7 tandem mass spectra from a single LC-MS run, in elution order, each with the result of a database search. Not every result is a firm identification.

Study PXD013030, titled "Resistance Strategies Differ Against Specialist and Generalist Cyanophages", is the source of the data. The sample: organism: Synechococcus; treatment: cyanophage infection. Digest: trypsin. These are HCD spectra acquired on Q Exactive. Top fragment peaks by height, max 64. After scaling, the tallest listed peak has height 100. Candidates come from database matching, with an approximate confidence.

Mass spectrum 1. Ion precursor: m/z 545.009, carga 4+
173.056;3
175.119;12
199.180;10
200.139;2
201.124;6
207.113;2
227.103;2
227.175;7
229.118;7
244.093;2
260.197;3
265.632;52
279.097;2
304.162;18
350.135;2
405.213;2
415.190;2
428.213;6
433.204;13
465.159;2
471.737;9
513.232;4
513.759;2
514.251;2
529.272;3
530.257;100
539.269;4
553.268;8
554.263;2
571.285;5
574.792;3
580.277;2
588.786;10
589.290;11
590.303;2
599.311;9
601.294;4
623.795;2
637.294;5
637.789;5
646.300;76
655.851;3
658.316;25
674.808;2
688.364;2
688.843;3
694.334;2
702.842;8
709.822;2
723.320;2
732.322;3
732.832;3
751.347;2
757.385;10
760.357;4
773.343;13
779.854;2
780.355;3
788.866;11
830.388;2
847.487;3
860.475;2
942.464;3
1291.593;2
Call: [+57.0215]-KGQAEKQDYADIDGAPEER
Chance of being right: 50%
Lower-ranked matches: K[+57.0215]GQAEKQDYADIDGAPEER (confidence 15%); KGQAE[+57.0215]KQDYADIDGAPEER (confidence 5%); another sequence or form (confidence 30%)
Same sequence; the site is what is uncertain.
Annotated peaks, taking the likeliest candidate: [(173.056, "int. DG"), (175.119, "y_1+"), (201.124, "int. DI-CO"), (227.103, "int. PE"), (229.118, "int. DI"), (244.093, "int. QD"), (265.632, "y_4++"), (279.097, "int. DY"), (304.162, "y_2+"), (350.135, "int. DYA"), (405.213, "b_7-H2O++"), (415.190, "y_3-H2O+"), (433.204, "y_3+"), (465.159, "int. DYAD"), (471.737, "b_8++"), (513.232, "y_4-NH3+"), (530.257, "y_4+"), (553.268, "b_9++"), (554.263, "b_5-NH3+"), (571.285, "b_5+"), (580.277, "b_10-NH3++"), (588.786, "b_10++"), (589.290, "b_10++ iso1"), (601.294, "y_5+"), (637.294, "b_11-H2O++"), (637.789, "b_11-NH3++"), (646.300, "b_11++"), (658.316, "y_6+"), (694.334, "b_12-NH3++"), (702.842, "b_12++"), (751.347, "b_13-H2O++"), (760.357, "b_13++"), (773.343, "y_7+"), (779.854, "b_14-H2O++"), (780.355, "b_14-NH3++"), (788.866, "b_14++"), (942.464, "b_8+"), (1291.593, "b_11+")]

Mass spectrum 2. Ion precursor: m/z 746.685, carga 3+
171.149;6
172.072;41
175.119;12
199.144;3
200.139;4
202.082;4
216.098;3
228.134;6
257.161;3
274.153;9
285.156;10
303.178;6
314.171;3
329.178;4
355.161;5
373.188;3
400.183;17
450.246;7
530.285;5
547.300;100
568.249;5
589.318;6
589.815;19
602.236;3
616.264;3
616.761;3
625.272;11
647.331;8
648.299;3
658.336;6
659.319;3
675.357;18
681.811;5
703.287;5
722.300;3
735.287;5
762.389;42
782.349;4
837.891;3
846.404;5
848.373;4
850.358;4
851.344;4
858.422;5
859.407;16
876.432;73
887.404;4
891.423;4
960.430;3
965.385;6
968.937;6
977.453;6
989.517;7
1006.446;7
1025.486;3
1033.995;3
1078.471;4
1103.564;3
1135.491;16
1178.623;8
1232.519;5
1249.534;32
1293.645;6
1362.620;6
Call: [+57.0215]-GGLDFTKDDENINSQPFQR
Chance of being right: 70%
Lower-ranked matches: another sequence or form (confidence 30%)
Annotated peaks: [(172.072, "b_2+"), (175.119, "y_1+"), (200.139, "int. NI-CO"), (202.082, "int. NS"), (216.098, "int. SQ"), (228.134, "int. NI"), (257.161, "a_3+"), (274.153, "y_4++"), (285.156, "b_3+"), (303.178, "y_2+"), (373.188, "y_6-NH3++"), (400.183, "b_4+"), (450.246, "y_3+"), (547.300, "y_4+"), (568.249, "b_10++"), (616.264, "b_11-H2O++"), (616.761, "b_11-NH3++"), (625.272, "b_11++"), (648.299, "b_6+"), (658.336, "y_5-NH3+"), (675.357, "y_5+"), (681.811, "b_12++"), (762.389, "y_6+"), (782.349, "b_14++"), (837.891, "y_14-NH3++"), (846.404, "y_14++"), (858.422, "y_7-H2O+"), (859.407, "y_7-NH3+"), (876.432, "y_7+"), (891.423, "b_8+"), (968.937, "y_16-NH3++"), (977.453, "y_16++"), (989.517, "y_8+"), (1006.446, "b_9+"), (1025.486, "y_17-NH3++"), (1033.995, "y_17++"), (1103.564, "y_9+"), (1135.491, "b_10+"), (1249.534, "b_11+"), (1362.620, "b_12+")]

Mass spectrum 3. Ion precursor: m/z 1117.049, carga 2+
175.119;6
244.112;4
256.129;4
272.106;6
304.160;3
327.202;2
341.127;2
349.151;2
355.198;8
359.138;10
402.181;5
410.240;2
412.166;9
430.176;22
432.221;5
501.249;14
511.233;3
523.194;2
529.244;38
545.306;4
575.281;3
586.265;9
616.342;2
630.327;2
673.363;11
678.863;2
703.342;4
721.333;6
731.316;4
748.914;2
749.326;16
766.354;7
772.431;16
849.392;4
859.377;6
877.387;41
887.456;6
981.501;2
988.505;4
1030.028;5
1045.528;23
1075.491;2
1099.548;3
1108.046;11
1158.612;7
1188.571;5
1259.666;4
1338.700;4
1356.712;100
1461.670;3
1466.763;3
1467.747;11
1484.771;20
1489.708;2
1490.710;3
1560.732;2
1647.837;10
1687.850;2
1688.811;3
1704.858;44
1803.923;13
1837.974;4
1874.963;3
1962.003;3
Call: [+43.0058]-MPSAVGYQPTLGTDVGALQER
Chance of being right: 75%
Lower-ranked matches: another sequence or form (confidence 25%)
Annotated peaks: [(175.119, "y_1+"), (244.112, "a_2+"), (256.129, "int. PSA"), (272.106, "b_2+"), (304.160, "y_2+"), (341.127, "b_3-H2O+"), (349.151, "int. GYQ"), (355.198, "int. PSAV"), (359.138, "b_3+"), (402.181, "a_4+"), (412.166, "b_4-H2O+"), (430.176, "b_4+"), (432.221, "y_3+"), (501.249, "a_5+"), (511.233, "b_5-H2O+"), (529.244, "b_5+"), (545.306, "y_4+"), (575.281, "int. PSAVGY"), (586.265, "b_6+"), (616.342, "y_5+"), (673.363, "y_6+"), (678.863, "y_13++"), (721.333, "a_7+"), (731.316, "b_7-H2O+"), (749.326, "b_7+"), (772.431, "y_7+"), (849.392, "a_8+"), (859.377, "b_8-H2O+"), (877.387, "b_8+"), (887.456, "y_8+"), (981.501, "y_19++"), (988.505, "y_9+"), (1030.028, "y_20++"), (1045.528, "y_10+"), (1075.491, "b_10+"), (1108.046, "p-H2O++"), (1158.612, "y_11+"), (1188.571, "b_11+"), (1259.666, "y_12+"), (1338.700, "y_13-H2O+"), (1356.712, "y_13+"), (1461.670, "b_14+"), (1466.763, "y_14-H2O+"), (1467.747, "y_14-NH3+"), (1484.771, "y_14+"), (1560.732, "b_15+"), (1647.837, "y_15+"), (1704.858, "y_16+"), (1803.923, "y_17+"), (1874.963, "y_18+"), (1962.003, "y_19+")]

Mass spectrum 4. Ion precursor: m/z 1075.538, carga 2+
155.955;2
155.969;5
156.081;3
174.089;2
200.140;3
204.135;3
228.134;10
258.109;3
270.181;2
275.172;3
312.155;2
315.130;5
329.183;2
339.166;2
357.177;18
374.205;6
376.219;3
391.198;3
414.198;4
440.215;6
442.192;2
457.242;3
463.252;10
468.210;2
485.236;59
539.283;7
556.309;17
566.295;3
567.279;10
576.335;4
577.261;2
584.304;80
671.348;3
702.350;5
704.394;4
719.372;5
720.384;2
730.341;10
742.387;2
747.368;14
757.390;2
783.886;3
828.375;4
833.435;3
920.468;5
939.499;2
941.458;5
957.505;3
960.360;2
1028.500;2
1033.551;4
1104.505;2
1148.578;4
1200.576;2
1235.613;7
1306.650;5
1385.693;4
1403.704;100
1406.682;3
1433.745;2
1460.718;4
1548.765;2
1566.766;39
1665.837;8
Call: [+57.0215]-LGEQVYPASDLSEQISTAGK
Chance of being right: 60%
Lower-ranked matches: another sequence or form (confidence 40%)
Annotated peaks: [(200.140, "a_2+"), (204.135, "y_2+"), (228.134, "b_2+"), (258.109, "int. EQ"), (275.172, "y_3+"), (315.130, "int. GEQ"), (329.183, "a_3+"), (339.166, "b_3-H2O+"), (357.177, "b_3+"), (376.219, "y_4+"), (391.198, "int. QVY"), (414.198, "int. GEQV"), (457.242, "a_4+"), (463.252, "y_5+"), (468.210, "b_4-NH3+"), (485.236, "b_4+"), (556.309, "a_5+"), (566.295, "b_5-H2O+"), (567.279, "b_5-NH3+"), (576.335, "y_6+"), (584.304, "b_5+"), (702.350, "y_14++"), (704.394, "y_7+"), (719.372, "a_6+"), (730.341, "b_6-NH3+"), (747.368, "b_6+"), (783.886, "y_15++"), (833.435, "y_8+"), (920.468, "y_9+"), (1033.551, "y_10+"), (1148.578, "y_11+"), (1235.613, "y_12+"), (1306.650, "y_13+"), (1385.693, "y_14-H2O+"), (1403.704, "y_14+"), (1548.765, "y_15-H2O+"), (1566.766, "y_15+"), (1665.837, "y_16+")]

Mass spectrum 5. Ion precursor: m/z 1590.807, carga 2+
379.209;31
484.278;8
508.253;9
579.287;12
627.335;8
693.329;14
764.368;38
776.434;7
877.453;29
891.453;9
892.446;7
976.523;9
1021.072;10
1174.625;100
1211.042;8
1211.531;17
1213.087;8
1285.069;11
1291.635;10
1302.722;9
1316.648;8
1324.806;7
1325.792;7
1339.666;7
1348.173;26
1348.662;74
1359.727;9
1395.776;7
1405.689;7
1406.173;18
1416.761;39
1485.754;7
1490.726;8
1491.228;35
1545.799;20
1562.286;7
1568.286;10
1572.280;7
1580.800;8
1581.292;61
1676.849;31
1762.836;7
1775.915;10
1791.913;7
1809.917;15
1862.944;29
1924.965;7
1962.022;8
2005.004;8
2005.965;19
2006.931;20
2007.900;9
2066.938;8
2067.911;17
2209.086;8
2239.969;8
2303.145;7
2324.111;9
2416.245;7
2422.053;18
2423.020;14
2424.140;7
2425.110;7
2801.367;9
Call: VVGIDLGTTNSC[+57.0215]VSVMEGGKPTVIANAEGFR isolated at M+2
Chance of being right: 90%
Lower-ranked matches: VVGIDLGTTN[+0.9840]SC[+57.0215]VSVMEGGKPTVIANAEGFR isolated at M+1 (confidence 5%)
A deamidated peptide is hard to tell from a heavier isotope of the unmodified one.
Annotated peaks, taking the likeliest candidate: [(379.209, "y_3+"), (484.278, "b_5+"), (508.253, "y_4+"), (579.287, "y_5+"), (693.329, "y_6+"), (764.368, "y_7+"), (877.453, "y_8+"), (976.523, "y_9+"), (1174.625, "y_11+"), (1291.635, "y_25++"), (1302.722, "y_12+"), (1316.648, "b_13+"), (1339.666, "y_26-NH3++"), (1348.173, "y_26++"), (1359.727, "y_13+"), (1405.689, "y_27++"), (1416.761, "y_14+"), (1485.754, "b_15-NH3+"), (1490.726, "y_29++"), (1491.228, "y_29++ iso1"), (1545.799, "y_15+"), (1580.800, "p-H2O++"), (1581.292, "p-NH3++"), (1676.849, "y_16+"), (1762.836, "b_17+"), (1775.915, "y_17+"), (1862.944, "y_18+"), (1962.022, "y_19+"), (2005.004, "b_20+"), (2209.086, "y_21+"), (2424.140, "y_23+")]

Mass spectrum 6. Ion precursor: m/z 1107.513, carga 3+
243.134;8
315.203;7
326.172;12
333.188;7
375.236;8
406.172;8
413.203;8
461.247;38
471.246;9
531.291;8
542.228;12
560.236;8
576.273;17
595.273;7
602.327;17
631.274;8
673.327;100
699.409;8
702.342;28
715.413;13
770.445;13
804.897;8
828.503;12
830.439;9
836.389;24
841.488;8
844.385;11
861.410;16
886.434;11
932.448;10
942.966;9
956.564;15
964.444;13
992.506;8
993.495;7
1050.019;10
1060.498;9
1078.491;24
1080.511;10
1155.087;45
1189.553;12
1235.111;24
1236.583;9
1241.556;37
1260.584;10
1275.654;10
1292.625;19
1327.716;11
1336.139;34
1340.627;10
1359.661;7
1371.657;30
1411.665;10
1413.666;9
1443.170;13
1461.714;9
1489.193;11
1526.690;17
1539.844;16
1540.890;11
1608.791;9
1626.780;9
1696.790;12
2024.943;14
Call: EITSM[+15.9949]ASDC[+57.0215]PIDVLYFADSTGSLKPDDISR isolated at M+1
Chance of being right: 90%
Annotated peaks: [(243.134, "b_2+"), (326.172, "b_3-H2O+"), (375.236, "y_3+"), (413.203, "b_4-H2O+"), (560.236, "b_5-H2O+"), (631.274, "b_6-H2O+"), (702.342, "y_6+"), (804.897, "y_15++"), (830.439, "y_7+"), (886.434, "y_16++"), (942.966, "y_17++"), (992.506, "y_18++"), (1050.019, "y_19++"), (1155.087, "y_21++"), (1235.111, "y_22++"), (1275.654, "y_12+"), (1292.625, "y_23++"), (1336.139, "y_24++"), (1371.657, "y_25++"), (1461.714, "y_14+"), (1608.791, "y_15+")]

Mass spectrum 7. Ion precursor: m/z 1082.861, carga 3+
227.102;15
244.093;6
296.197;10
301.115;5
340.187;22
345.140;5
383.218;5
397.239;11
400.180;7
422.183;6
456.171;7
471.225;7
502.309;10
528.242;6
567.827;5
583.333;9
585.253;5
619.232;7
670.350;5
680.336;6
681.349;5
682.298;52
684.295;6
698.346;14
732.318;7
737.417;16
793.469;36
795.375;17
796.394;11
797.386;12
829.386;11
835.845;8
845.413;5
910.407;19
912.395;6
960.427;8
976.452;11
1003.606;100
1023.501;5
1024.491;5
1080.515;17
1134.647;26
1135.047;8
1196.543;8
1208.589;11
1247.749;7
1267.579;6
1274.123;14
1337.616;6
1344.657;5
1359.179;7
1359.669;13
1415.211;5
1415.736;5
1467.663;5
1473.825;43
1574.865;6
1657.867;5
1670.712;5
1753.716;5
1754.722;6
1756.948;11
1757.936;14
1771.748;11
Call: VGAGDQGIMFGYAC[+57.0215]NETPELMPLPISLAHR isolated at M+2
Chance of being right: 99%
Annotated peaks: [(227.102, "int. PE"), (244.093, "int. DQ"), (301.115, "int. GDQ"), (340.187, "int. PEL"), (345.140, "int. NET"), (383.218, "y_3+"), (397.239, "y_7++"), (400.180, "b_5+"), (471.225, "int. PELM"), (502.309, "y_9++"), (528.242, "b_6+"), (567.827, "y_10++"), (583.333, "y_5+"), (585.253, "b_7+"), (670.350, "a_8+"), (680.336, "b_8-H2O+"), (698.346, "b_8+"), (737.417, "y_13++"), (793.469, "y_7+"), (829.386, "b_9+"), (976.452, "b_10+"), (1003.606, "y_9+"), (1134.647, "y_10+"), (1135.047, "y_20++"), (1196.543, "b_12+"), (1208.589, "y_21++"), (1247.749, "y_11+"), (1267.579, "b_13+"), (1274.123, "y_22++"), (1359.179, "y_24++"), (1359.669, "y_24++ iso1"), (1473.825, "y_13+"), (1574.865, "y_14+"), (1670.712, "b_16+"), (1753.716, "b_17-H2O+"), (1754.722, "b_17-NH3+"), (1771.748, "b_17+")]